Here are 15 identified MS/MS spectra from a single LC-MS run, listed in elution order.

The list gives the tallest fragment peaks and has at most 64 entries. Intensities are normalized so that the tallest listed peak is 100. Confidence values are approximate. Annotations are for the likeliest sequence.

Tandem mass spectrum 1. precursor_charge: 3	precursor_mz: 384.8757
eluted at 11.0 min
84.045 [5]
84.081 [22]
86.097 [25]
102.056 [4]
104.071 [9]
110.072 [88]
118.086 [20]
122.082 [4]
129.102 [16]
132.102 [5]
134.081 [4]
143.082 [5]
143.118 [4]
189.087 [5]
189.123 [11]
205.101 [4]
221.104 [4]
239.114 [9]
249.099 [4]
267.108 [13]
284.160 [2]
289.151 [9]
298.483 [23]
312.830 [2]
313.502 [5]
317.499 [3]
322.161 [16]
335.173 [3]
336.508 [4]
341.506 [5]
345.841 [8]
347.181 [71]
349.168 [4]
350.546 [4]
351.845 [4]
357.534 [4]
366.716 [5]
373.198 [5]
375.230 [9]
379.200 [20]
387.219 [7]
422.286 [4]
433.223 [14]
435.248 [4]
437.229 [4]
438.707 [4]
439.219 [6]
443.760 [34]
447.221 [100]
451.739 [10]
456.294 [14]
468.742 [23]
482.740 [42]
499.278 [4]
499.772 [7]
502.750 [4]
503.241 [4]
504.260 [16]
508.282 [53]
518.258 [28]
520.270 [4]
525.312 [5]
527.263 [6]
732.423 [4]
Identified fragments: y1 +L 132.102, y4 +PRA 456.294, y6²⁺ +HR 375.230, y7²⁺ +H 443.760, y8²⁺ +E 508.282, b2 +HE 267.108, b5²⁺ +HHR 349.168, y6-NH3 732.423, y6-NH3²⁺ 366.716, y7-NH3²⁺ 435.248, y8-H2O²⁺ 499.278, y8-NH3²⁺ 499.772, b2-H2O 249.099, b8-NH3²⁺ 502.750, a2 239.114, precursor-NH3³⁺ 379.200, E-H2O immonium 84.045, L/I immonium 86.097, E immonium 102.056, H immonium 110.072
Suggested sequence: HEHHRPRAL
Probability correct: 0.98
Runners-up: none found
Calculated monoisotopic mass: 1151.6061 Da; Precursor error: -0.7 ppm; Measured neutral mass: 1151.605 Da; Order not fixed by the main ion series: H4-R5, P6-A8

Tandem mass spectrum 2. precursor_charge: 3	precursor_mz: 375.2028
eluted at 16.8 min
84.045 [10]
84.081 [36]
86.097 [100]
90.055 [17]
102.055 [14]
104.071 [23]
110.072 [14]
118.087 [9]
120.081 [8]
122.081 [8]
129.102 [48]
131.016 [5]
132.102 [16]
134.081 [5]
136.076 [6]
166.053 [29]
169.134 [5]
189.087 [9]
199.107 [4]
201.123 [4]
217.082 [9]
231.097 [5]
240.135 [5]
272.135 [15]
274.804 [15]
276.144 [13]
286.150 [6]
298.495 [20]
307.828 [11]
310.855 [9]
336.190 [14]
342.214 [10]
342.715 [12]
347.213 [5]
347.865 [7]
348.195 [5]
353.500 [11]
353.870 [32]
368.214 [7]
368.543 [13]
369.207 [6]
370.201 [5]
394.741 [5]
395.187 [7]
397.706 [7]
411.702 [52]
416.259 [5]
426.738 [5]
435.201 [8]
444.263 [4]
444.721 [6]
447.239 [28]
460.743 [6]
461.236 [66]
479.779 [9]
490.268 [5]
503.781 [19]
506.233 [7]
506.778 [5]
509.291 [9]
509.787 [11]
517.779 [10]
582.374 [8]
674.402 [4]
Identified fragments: y1 +M(+15.99) 166.053, y4 +KPV 490.268, y7²⁺ +YAK 426.738, b2 +RD 272.135, b3 +Y 435.201, b4 +A 506.233, b8²⁺ 479.779, y1-CH4SO 102.055, y2-CH4SO 201.123, precursor-CH4SO³⁺ 353.870, K-NH3 immonium 84.081, Y immonium 136.076
Suggested sequence: RDYAKKPVM(+15.99)
Probability correct: 0.90
Runners-up: none found
Calculated monoisotopic mass: 1122.5856 Da; Precursor error: +0.9 ppm; Measured neutral mass: 1122.587 Da; Order not fixed by the main ion series: R1-D2, K6-V8

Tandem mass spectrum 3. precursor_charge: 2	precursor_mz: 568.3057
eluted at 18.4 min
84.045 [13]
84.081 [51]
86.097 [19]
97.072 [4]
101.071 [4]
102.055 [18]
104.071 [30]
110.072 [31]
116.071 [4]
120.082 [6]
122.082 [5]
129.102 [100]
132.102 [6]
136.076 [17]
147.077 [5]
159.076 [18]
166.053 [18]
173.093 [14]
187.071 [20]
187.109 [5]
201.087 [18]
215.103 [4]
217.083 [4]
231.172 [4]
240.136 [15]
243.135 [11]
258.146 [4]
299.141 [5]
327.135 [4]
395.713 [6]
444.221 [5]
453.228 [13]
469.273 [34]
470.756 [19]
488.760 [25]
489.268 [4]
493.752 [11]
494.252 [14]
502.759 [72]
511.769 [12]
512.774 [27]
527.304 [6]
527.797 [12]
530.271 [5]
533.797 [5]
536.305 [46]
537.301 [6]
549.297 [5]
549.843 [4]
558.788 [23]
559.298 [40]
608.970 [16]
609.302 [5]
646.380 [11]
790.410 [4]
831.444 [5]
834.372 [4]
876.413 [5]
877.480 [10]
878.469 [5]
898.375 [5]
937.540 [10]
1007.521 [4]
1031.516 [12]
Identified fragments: y1 +L 132.102, y2 +V 231.172, y7 878.469, y8 +E 1007.521, b2 +KE 258.146, b6 790.410, b6²⁺ 395.713, b7²⁺ +D 453.228, b8²⁺ +V 502.759, b2-H2O 240.136, b7-H2O²⁺ 444.221, b8-H2O²⁺ 493.752, b8-NH3²⁺ 494.252, precursor-CH4SO²⁺ 536.305, precursor-H2O²⁺ 559.298, E-H2O immonium 84.045, K-NH3 immonium 84.081, L/I immonium 86.097, E immonium 102.055
Suggested sequence: KEM(+15.99)KEKDVL
Probability correct: 0.95
Runners-up: none found
Calculated monoisotopic mass: 1134.5955 Da; Precursor error: +1.2 ppm; Measured neutral mass: 1134.597 Da; Order not fixed by the main ion series: M3-K6

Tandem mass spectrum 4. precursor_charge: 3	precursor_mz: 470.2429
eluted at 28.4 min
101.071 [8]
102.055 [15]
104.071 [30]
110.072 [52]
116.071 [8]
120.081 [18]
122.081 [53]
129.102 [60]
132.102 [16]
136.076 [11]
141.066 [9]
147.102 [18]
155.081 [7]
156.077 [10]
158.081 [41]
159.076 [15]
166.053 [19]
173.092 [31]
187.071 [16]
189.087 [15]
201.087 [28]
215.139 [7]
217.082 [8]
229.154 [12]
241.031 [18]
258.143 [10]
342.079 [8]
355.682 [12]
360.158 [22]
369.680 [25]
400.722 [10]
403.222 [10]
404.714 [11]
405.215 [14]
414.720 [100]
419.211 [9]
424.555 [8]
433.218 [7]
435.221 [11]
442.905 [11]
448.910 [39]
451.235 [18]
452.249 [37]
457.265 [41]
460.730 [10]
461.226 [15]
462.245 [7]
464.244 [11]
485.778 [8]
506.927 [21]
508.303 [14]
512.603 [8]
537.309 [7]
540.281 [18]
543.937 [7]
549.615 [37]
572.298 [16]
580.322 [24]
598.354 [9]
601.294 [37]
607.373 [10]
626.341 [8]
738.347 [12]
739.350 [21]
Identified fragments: y1 +H 156.077, y4 +LRM(+15.99) 572.298, y6²⁺ +HV 404.714, b5 601.294, b6 +H 738.347, b6²⁺ 369.680, b7²⁺ +V 419.211, y4-CH4SO 508.303, precursor-CH4SO³⁺ 448.910, precursor-H2O³⁺ 464.244, E immonium 102.055, H immonium 110.072
Suggested sequence: REISDHVLRM(+15.99)H
Probability correct: 0.90
Runners-up: none found
Calculated monoisotopic mass: 1407.7041 Da; Precursor error: +2.0 ppm; Measured neutral mass: 1407.707 Da; Order not fixed by the main ion series: R1-D5, L8-M10

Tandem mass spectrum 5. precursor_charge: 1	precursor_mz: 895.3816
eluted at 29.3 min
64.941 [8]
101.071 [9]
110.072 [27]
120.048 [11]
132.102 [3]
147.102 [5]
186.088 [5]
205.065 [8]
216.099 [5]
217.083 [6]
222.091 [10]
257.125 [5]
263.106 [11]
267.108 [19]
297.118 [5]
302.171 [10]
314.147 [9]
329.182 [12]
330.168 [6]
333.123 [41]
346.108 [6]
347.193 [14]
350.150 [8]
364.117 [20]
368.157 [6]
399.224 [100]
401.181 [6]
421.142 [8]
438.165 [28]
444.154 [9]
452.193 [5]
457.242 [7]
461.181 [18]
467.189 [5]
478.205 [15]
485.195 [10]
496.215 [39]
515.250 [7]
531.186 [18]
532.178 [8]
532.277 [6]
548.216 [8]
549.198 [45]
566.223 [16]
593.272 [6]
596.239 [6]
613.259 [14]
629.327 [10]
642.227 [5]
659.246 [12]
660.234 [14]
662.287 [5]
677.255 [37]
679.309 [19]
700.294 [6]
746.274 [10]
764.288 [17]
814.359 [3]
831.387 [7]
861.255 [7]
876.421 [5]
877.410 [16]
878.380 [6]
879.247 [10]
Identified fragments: y1 +L 132.102, y3 +QS 347.193, y5 +GQ 532.277, y6 +M(+15.99) 679.309, b2 +SE 217.083, b3 +M(+15.99) 364.117, b4 +G 421.142, b5 +Q 549.198, b6 +Q 677.255, b7 +S 764.288, y3-H2O 329.182, y4-H2O 457.242, y5-NH3 515.250, y6-NH3 662.287, b5-H2O 531.186, b5-NH3 532.178, b6-CH4SO 613.259, b6-H2O 659.246, b6-NH3 660.234, b7-CH4SO 700.294, b7-H2O 746.274, precursor-CH4SO 831.387, int(GQQ) 314.147, int(M(+15.99)GQ) 333.123, int(GQQS) 401.181, int(M(+15.99)GQQ) 461.181, Q immonium 101.071
Suggested sequence: SEM(+15.99)GQQSL
Probability correct: 0.99
Runners-up: none found
Calculated monoisotopic mass: 894.3753 Da; Precursor error: -1.1 ppm; Measured neutral mass: 894.374 Da; Order not fixed by the main ion series: S1-E2

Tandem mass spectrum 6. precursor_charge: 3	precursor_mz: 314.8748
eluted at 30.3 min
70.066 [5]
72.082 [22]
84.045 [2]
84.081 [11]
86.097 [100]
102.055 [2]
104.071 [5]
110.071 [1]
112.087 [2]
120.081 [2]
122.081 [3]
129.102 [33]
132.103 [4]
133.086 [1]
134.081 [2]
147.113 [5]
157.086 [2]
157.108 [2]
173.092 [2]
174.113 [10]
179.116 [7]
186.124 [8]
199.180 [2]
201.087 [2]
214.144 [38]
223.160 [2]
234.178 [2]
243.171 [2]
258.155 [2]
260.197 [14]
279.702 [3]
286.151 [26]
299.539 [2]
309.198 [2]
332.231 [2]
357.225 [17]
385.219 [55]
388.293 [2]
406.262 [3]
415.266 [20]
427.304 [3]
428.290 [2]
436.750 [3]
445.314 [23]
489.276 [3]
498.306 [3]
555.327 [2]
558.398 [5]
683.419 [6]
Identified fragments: y1 +L 132.103, y2 +K 260.197, y3 +K 388.293, y4 +G 445.314, y4²⁺ 223.160, y5 +L 558.398, y5²⁺ 279.702, b2 +RE 286.151, b3 +V 385.219, b4 +L 498.306, b5 +G 555.327, b6 +K 683.419, b7²⁺ +K 406.262, y2-NH3 243.171, y4-H2O 427.304, y4-NH3 428.290, a2 258.155, a3 357.225, precursor-NH3³⁺ 309.198, int(GK) 186.124, V immonium 72.082, E-H2O immonium 84.045, K-NH3 immonium 84.081, L/I immonium 86.097, E immonium 102.055, R-NH3 immonium 112.087
Suggested sequence: REVLGKKL
Probability correct: 0.98
Runners-up: none found
Calculated monoisotopic mass: 941.6022 Da; Precursor error: +0.4 ppm; Measured neutral mass: 941.603 Da; Order not fixed by the main ion series: R1-E2

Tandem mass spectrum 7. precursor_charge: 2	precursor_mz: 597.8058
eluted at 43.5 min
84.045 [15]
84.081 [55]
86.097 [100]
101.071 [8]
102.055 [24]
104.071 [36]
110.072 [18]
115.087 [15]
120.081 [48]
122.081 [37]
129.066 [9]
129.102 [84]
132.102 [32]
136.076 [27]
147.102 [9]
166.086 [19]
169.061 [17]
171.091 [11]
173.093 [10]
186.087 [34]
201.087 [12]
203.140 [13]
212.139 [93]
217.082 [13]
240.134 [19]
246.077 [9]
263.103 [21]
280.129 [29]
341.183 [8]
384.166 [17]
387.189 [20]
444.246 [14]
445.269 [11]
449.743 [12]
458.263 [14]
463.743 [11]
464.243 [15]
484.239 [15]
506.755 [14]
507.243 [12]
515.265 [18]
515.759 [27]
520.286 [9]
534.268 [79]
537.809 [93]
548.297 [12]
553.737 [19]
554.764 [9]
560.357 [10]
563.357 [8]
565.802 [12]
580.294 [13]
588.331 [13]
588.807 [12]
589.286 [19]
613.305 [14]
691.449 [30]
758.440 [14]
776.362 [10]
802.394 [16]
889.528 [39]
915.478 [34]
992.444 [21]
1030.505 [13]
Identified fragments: y1 +F 166.086, y2 +N 280.129, b7 802.394, b8 +I 915.478, b9²⁺ +N 515.265, y2-NH3 263.103, b2-H2O 240.134, b9-NH3²⁺ 506.755, precursor-NH3²⁺ 589.286, E-H2O immonium 84.045, K-NH3 immonium 84.081, L/I immonium 86.097, E immonium 102.055, F immonium 120.081
Suggested sequence: KEKTGEEINF
Probability correct: 0.90
Runners-up: none found
Calculated monoisotopic mass: 1193.5928 Da; Precursor error: +3.5 ppm; Measured neutral mass: 1193.597 Da; Order not fixed by the main ion series: K1-E7

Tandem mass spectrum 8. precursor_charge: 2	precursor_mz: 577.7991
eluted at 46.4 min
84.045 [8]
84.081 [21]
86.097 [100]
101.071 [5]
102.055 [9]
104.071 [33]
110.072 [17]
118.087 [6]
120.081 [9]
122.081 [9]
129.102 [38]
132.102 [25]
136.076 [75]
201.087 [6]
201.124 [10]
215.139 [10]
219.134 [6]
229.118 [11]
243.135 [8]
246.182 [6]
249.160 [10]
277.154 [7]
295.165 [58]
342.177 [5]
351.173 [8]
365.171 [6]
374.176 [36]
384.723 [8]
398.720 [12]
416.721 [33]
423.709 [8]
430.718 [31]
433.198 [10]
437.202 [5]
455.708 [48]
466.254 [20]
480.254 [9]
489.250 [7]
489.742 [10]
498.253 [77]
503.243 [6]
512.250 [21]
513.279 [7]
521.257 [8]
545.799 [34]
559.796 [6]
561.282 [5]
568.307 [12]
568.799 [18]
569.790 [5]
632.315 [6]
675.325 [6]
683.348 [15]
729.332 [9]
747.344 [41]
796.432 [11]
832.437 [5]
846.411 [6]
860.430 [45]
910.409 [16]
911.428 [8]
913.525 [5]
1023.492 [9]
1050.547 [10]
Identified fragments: y1 +L 132.102, y2 +Y 295.165, b4 561.282, b5 +A 632.315, b6 +D 747.344, b6²⁺ 374.176, b7 +I 860.430, b7²⁺ 430.718, b8 +Y 1023.492, b8²⁺ 512.250, y2-H2O 277.154, b6-CH4SO 683.348, b6-H2O 729.332, b6-H2O²⁺ 365.171, b7-CH4SO 796.432, b8-H2O²⁺ 503.243, a7 832.437, precursor-CH4SO²⁺ 545.799, int(DI-CO) 201.124, int(DI) 229.118, E-H2O immonium 84.045, K-NH3 immonium 84.081, L/I immonium 86.097, E immonium 102.055, Y immonium 136.076
Suggested sequence: REKM(+15.99)ADIYL
Probability correct: 0.99
Runners-up: none found
Calculated monoisotopic mass: 1153.5801 Da; Precursor error: +3.0 ppm; Measured neutral mass: 1153.584 Da; Order not fixed by the main ion series: R1-M4

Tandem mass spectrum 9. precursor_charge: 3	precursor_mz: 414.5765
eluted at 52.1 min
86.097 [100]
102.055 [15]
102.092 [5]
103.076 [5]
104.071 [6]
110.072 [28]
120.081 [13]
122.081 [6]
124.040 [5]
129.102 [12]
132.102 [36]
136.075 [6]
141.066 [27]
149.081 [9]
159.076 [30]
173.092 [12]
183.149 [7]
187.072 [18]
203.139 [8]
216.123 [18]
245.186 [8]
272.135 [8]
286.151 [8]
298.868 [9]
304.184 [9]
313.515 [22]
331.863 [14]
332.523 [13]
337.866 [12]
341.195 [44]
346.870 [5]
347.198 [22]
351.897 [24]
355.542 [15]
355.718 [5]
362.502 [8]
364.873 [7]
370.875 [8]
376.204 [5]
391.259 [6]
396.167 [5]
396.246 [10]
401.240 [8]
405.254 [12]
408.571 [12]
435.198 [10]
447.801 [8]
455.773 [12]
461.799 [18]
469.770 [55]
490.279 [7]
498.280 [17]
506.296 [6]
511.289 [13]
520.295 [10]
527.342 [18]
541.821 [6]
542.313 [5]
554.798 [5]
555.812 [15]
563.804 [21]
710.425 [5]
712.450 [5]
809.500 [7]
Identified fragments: y1 +L 132.102, y2 +A 203.139, y3 +T 304.184, y7 809.500, y7²⁺ 405.254, b2 +RE 286.151, b6²⁺ 401.240, b7²⁺ +H 469.770, b8²⁺ +T 520.295, b9²⁺ +A 555.812, y7-H2O²⁺ 396.246, b8-H2O²⁺ 511.289, precursor-H2O³⁺ 408.571, L/I immonium 86.097, E immonium 102.055, H immonium 110.072, F immonium 120.081
Suggested sequence: REFRVLHTAL
Probability correct: 0.99
Runners-up: none found
Calculated monoisotopic mass: 1240.7040 Da; Precursor error: +2.9 ppm; Measured neutral mass: 1240.708 Da; Order not fixed by the main ion series: R1-E2, R4-L6

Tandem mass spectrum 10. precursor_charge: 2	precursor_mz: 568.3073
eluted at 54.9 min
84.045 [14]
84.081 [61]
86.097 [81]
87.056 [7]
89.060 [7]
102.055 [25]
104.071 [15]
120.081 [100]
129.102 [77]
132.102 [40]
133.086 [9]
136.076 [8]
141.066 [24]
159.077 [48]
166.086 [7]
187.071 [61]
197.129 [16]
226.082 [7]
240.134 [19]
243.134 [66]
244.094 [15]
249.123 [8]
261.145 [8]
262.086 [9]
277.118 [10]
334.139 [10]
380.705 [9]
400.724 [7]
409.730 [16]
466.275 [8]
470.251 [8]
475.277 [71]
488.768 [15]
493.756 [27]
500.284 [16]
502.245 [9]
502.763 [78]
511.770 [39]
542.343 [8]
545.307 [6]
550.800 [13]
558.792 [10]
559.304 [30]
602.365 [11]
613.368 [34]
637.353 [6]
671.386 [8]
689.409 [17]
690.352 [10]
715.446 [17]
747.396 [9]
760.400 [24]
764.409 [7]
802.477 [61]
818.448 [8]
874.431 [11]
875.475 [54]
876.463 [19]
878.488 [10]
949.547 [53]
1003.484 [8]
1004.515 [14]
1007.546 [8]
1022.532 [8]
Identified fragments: y1 +L 132.102, y2 +E 261.145, y5 +RGK 602.365, y6 +L 715.446, y7 +S 802.477, y8 +F 949.547, y8²⁺ 475.277, b2 +GE 187.071, b3 +F 334.139, b6 +SLR 690.352, b8 +GK 875.475, b9 +E 1004.515, b9²⁺ 502.763, y2-H2O 243.134, y8-H2O²⁺ 466.275, b9-H2O²⁺ 493.756, a2 159.077, precursor-H2O²⁺ 559.304, int(EF-CO) 249.123, int(EF) 277.118, E-H2O immonium 84.045, K-NH3 immonium 84.081, L/I immonium 86.097, E immonium 102.055, F immonium 120.081
Suggested sequence: GEFSLRGKEL
Probability correct: 0.99
Runners-up: none found
Calculated monoisotopic mass: 1134.6033 Da; Precursor error: -2.9 ppm; Measured neutral mass: 1134.600 Da; Order not fixed by the main ion series: G1-E2, G7-K8

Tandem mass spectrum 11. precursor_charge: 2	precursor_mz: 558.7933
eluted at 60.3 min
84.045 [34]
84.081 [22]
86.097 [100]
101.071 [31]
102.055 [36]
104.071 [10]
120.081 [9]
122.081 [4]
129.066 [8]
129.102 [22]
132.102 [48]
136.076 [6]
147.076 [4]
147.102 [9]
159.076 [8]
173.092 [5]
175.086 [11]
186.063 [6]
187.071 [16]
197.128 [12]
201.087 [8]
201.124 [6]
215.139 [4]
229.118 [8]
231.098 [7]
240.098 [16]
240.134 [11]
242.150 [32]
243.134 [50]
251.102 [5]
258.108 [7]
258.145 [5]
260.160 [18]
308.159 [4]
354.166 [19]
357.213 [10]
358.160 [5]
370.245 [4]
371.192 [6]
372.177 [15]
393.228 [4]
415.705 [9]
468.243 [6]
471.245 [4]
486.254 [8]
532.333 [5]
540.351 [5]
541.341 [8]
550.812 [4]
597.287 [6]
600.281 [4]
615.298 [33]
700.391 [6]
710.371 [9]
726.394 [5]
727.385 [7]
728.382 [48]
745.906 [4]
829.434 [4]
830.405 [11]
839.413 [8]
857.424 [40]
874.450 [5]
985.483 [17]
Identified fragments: y1 +L 132.102, y2 +Q 260.160, b2 +KE 258.145, b3 +V 357.213, b4 +E 486.254, b5 +E 615.298, b6 +L 728.382, b7 +E 857.424, b8 +Q 985.483, y2-H2O 242.150, y2-NH3 243.134, y3-H2O 371.192, y3-NH3 372.177, b2-H2O 240.134, b4-H2O 468.243, b5-H2O 597.287, b6-H2O 710.371, b7-H2O 839.413, a6 700.391, a7 829.434, int(EV-CO) 201.124, int(EV) 229.118, int(EQ-H2O) 240.098, int(EQ) 258.108, int(EVE) 358.160, int(VEEL) 471.245, E-H2O immonium 84.045, K-NH3 immonium 84.081, L/I immonium 86.097, Q immonium 101.071, E immonium 102.055
Suggested sequence: KEVEELEQL
Probability correct: 0.99
Runners-up: none found
Calculated monoisotopic mass: 1115.5710 Da; Precursor error: +0.9 ppm; Measured neutral mass: 1115.572 Da; Order not fixed by the main ion series: K1-E2

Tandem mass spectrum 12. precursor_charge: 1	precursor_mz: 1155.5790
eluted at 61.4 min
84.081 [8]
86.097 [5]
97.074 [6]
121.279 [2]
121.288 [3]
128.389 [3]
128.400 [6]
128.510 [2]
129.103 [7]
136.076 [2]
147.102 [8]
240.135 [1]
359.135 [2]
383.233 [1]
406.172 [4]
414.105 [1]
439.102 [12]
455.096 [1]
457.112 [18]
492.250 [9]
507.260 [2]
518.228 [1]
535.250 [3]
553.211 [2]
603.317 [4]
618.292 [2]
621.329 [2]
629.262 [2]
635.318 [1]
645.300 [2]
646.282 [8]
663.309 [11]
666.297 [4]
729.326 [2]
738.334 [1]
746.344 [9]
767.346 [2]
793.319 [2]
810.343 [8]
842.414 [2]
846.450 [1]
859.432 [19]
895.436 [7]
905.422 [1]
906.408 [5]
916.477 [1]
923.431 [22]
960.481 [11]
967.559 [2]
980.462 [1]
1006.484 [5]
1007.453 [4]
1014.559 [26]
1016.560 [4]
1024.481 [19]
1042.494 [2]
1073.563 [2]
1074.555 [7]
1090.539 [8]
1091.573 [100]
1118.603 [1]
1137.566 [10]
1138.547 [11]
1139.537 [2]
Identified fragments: y5 621.329, b4 535.250, b5 +Q 663.309, b6 +M(+15.99) 810.343, b7 +L 923.431, b8 +T 1024.481, y5-H2O 603.317, b4-NH3 518.228, b5-H2O 645.300, b5-NH3 646.282, b6-CH4SO 746.344, b6-NH3 793.319, b7-CH4SO 859.432, b7-H2O 905.422, b7-NH3 906.408, b8-CH4SO 960.481, b8-NH3 1007.453, a4 507.260, a5 635.318, a7 895.436, precursor-CH4SO 1091.573, precursor-H2O 1137.566, precursor-NH3 1138.547, int(NYQ) 406.172, int(NYQM(+15.99)) 553.211, K-NH3 immonium 84.081, L/I immonium 86.097, Y immonium 136.076
Suggested sequence: KENYQM(+15.99)LTL
Probability correct: 0.90
Runners-up: none found
Calculated monoisotopic mass: 1154.5642 Da; Precursor error: +6.5 ppm; Measured neutral mass: 1154.572 Da; Order not fixed by the main ion series: K1-Y4

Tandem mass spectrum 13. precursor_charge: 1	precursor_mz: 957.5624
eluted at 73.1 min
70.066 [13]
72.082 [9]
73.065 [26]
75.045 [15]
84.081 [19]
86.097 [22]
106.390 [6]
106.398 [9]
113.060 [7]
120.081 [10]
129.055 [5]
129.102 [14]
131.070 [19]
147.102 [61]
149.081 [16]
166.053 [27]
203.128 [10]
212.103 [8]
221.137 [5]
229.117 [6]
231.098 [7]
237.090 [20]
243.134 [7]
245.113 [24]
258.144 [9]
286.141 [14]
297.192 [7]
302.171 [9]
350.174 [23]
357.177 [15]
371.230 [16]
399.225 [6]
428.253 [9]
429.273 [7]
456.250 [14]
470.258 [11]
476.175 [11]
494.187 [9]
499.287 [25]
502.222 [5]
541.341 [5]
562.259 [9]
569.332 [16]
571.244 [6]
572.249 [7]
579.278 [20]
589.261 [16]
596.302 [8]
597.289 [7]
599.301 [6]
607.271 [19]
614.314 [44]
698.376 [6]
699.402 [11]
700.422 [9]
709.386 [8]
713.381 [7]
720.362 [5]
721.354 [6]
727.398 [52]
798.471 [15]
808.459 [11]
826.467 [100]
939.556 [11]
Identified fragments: y7 700.422, b2 +KE 258.144, b3 +I 371.230, b4 +G 428.253, b5 +A 499.287, b6 +D 614.314, b7 +L 727.398, b8 +V 826.467, y6-H2O 569.332, b6-H2O 596.302, b6-NH3 597.289, b7-H2O 709.386, b8-H2O 808.459, a7 699.402, a8 798.471, precursor-H2O 939.556, int(IGAD) 357.177, int(ADLV) 399.225, V immonium 72.082, K-NH3 immonium 84.081, L/I immonium 86.097
Suggested sequence: KEIGADLVL
Probability correct: 0.99
Runners-up: none found
Calculated monoisotopic mass: 956.5542 Da; Precursor error: +0.9 ppm; Measured neutral mass: 956.555 Da; Order not fixed by the main ion series: K1-E2

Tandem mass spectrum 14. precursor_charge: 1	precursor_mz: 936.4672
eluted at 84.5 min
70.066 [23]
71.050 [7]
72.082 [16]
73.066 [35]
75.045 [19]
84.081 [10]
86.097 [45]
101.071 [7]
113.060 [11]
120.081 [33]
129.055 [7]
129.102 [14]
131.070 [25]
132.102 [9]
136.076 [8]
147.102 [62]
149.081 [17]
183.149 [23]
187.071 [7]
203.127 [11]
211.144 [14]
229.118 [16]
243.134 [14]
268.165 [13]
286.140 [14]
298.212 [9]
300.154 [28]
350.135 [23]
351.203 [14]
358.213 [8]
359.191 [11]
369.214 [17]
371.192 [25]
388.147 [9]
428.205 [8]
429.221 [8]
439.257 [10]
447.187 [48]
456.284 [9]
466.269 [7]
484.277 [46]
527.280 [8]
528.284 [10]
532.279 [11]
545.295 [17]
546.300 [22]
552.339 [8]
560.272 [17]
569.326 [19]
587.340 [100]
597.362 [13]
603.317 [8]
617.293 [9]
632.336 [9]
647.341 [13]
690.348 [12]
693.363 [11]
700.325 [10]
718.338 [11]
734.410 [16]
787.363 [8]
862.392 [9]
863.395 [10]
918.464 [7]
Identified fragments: y1 +L 132.102, y6 587.340, y7 +F 734.410, b3 +SDF 350.135, b4 +P 447.187, b5 +I 560.272, b6 +G 617.293, b7 +T 718.338, y4-H2O 359.191, y6-H2O 569.326, b7-H2O 700.325, b8-H2O 787.363, a5 532.279, a7 690.348, precursor-H2O 918.464, int(PIG) 268.165, int(FPI) 358.213, int(PIGT) 369.214, P immonium 70.066, L/I immonium 86.097, F immonium 120.081
Suggested sequence: SDFPIGTSL
Probability correct: 0.99
Runners-up: none found
Calculated monoisotopic mass: 935.4600 Da; Precursor error: -0.1 ppm; Measured neutral mass: 935.460 Da; Order not fixed by the main ion series: S1-D2

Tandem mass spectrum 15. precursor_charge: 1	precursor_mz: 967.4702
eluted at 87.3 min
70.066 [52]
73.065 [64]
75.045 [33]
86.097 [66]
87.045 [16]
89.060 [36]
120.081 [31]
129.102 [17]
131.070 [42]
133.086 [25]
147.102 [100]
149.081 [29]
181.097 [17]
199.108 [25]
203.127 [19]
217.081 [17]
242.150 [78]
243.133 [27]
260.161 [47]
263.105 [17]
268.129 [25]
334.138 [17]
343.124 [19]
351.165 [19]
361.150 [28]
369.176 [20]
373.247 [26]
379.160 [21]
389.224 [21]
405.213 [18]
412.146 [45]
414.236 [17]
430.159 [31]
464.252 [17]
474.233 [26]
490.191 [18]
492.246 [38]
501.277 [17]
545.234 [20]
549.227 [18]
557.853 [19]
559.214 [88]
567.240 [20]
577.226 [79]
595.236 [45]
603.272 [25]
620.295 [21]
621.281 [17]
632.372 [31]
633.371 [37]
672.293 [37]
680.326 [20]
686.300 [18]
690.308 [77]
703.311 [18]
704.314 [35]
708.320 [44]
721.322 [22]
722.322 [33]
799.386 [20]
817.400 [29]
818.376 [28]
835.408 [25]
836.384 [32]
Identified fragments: y2 +QL 260.161, y3 +L 373.247, b2 +SE 217.081, b6 595.236, b7 +L 708.320, b8 +Q 836.384, y2-H2O 242.150, b4-H2O 343.124, b5-H2O 430.159, b6-H2O 577.226, b7-H2O 690.308, b8-H2O 818.376, a6 567.240, a7 680.326, int(SGSF) 379.160, int(GSFL) 405.213, L/I immonium 86.097, F immonium 120.081
Suggested sequence: SESGSFLQL
Probability correct: 0.99
Runners-up: none found
Calculated monoisotopic mass: 966.4658 Da; Precursor error: -3.0 ppm; Measured neutral mass: 966.463 Da; Order not fixed by the main ion series: S1-E2, S3-F6

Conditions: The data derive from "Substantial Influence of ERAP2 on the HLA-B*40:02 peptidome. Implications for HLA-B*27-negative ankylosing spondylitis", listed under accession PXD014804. Organism(s): Homo sapiens. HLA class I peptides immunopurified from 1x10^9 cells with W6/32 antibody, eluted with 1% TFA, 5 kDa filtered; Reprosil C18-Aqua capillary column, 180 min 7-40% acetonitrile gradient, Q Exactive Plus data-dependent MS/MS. Conditions of this sample: strain: HMy2.C1R transfected with HLA-B*40:02; material: B lymphoblastoid cells; extract: HLA class I-bound peptides (W6/32 immunoaffinity, acid elution). No enzymatic digestion preceded the measurement of these peptides. The peptide ions were fragmented by HCD.